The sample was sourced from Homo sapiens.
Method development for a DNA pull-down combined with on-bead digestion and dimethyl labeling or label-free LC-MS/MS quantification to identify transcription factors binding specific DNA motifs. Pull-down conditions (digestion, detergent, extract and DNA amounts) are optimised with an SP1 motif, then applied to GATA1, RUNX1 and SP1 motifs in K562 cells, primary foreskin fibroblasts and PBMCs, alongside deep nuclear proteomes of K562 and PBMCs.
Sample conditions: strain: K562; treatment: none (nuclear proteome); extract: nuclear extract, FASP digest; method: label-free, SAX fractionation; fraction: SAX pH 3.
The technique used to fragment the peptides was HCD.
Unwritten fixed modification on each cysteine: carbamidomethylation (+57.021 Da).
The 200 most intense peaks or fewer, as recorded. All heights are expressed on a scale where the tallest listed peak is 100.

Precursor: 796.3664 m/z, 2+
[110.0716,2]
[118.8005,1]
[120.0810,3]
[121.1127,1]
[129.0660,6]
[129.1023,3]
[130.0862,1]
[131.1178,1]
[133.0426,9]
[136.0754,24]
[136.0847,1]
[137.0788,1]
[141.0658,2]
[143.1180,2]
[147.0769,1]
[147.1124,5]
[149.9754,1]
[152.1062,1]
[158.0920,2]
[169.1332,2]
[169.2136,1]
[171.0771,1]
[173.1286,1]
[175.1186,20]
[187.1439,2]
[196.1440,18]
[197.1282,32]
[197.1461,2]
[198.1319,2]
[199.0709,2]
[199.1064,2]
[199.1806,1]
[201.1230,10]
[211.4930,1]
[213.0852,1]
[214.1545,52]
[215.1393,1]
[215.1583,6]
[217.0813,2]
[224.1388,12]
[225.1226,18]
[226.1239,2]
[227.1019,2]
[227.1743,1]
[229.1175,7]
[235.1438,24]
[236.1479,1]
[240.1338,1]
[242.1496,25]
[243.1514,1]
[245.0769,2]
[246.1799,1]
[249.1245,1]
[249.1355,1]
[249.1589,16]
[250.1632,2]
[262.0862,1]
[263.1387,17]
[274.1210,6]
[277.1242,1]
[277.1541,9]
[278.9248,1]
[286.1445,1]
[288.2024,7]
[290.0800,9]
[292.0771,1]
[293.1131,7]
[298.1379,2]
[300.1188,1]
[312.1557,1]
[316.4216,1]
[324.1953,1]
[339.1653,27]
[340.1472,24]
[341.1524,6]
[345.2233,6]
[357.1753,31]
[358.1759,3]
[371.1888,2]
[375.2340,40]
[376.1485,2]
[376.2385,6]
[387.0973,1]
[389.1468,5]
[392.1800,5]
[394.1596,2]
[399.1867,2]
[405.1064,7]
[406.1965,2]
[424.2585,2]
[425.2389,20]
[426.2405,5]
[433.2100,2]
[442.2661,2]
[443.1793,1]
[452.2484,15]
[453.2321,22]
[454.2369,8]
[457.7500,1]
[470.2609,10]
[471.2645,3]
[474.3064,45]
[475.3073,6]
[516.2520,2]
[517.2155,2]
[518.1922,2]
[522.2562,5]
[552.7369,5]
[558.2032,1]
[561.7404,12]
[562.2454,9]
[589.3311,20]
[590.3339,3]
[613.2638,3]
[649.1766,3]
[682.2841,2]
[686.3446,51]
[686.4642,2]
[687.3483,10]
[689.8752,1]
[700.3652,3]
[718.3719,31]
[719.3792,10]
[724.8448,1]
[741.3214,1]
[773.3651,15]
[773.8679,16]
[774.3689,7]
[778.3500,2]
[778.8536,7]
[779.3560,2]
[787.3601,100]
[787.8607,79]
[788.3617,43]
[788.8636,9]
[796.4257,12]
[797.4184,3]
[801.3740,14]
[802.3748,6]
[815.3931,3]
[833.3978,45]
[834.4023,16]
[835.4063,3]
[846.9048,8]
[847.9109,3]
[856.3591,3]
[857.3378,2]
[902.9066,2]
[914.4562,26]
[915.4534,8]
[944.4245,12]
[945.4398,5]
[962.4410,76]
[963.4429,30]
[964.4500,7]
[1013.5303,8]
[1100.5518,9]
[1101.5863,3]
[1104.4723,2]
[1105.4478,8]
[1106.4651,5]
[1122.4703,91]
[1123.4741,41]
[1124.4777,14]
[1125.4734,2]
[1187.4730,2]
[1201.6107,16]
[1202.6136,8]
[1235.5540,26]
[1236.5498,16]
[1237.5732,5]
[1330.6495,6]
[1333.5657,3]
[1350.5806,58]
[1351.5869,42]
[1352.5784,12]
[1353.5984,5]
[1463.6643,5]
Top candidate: QLDLCEDEDVSIR (prob. 0.99)
Modified residues: only the fixed ones
Molecular formula: C64H106N18O27S
Share of listed intensity explained: 69%
Backbone bonds with an ion: 12 of 12
Protein: Apoptosis inhibitor 5 (API5, Q9BZZ5)
Position in protein: 67-79
Neutral mass: 1590.718 Da
Stretches of unproven order: none
What each peak is: y(1) (175.12), y(2) (288.20), y(3) (375.23), y(4) (474.31), y(5) (589.33), y(6) (718.37), y(7) (833.40), y(8) (962.44), y(9) (1122.47), y(9)++ (561.74), y(10) (1235.55), y(11) (1350.58), y(12) (1463.66), b(2) (242.15), b(3) (357.18), b(4) (470.26), y(1)-NH3 (158.09), y(6)-H2O (700.37), y(7)-H2O (815.39), y(8)-H2O (944.42), y(9)-NH3 (1105.45), y(9)-H2O++ (552.74), y(11)-NH3 (1333.57), b(2)-H2O (224.14), b(2)-NH3 (225.12), b(3)-H2O (339.17), b(3)-NH3 (340.15), b(4)-H2O (452.25), b(4)-NH3 (453.23), b(5)-NH3 (613.26), b(6)-H2O (741.32), b(7)-NH3 (857.34), a(2) (214.15), a(4) (442.27), p-H2O++ (787.36), int SI-CO (173.13), int SI (201.12), int ED-CO (217.08), int LD (229.12), int ED (245.08), int CE-CO (262.09), int LC (274.12), int CE (290.08), int CED-H2O (387.10), int DLC (389.15), int CED (405.11), int DLCE (518.19), Imm-C(cam) (133.04), a(2) 13C (215.16), b(2)-NH3 13C (226.12), b(2) 13C (243.15), b(3)-NH3 13C (341.15), b(3) 13C (358.18), y(3) 13C (376.24), b(4)-NH3 13C (454.24), b(4) 13C (471.26), y(4) 13C (475.31), y(9)++ 13C (562.25), y(5) 13C (590.33), y(6) 13C (719.38), p-H2O++ 13C (787.86), p-H2O++ 13C2 (788.36), p-H2O++ 13C3 (788.86), y(7) 13C (834.40), y(7) 13C2 (835.41), y(8) 13C (963.44), y(8) 13C2 (964.45), y(9) 13C (1123.47), y(9) 13C2 (1124.48), y(9) 13C3 (1125.47), y(10) 13C (1236.55), y(11) 13C (1351.59)